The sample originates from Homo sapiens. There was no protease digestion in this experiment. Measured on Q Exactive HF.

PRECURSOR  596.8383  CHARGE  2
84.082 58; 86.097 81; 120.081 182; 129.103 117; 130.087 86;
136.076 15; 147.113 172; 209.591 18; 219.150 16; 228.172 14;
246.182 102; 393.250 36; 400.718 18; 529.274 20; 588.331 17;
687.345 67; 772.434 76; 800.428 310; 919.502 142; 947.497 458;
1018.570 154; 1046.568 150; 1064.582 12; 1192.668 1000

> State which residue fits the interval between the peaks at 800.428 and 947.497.
The two peaks differ by 147.069; this matches phenylalanine (F), residue mass 147.068.

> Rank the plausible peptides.
- GSLRDSALFVK - 99%

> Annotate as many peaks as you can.
y1 (147.11), y2 (246.18), y3 (393.25), b5 (529.27), b7 (687.35), b8 (800.43), b8++ (400.72), b9 (947.50), b10 (1046.57), y1-H2O (129.10), y1-NH3 (130.09), y2-H2O (228.17), a8 (772.43), a9 (919.50), a10 (1018.57), precursor-NH3++ (588.33), precursor (1192.67), imm K-NH3 (84.08), imm L/I (86.10), imm F (120.08)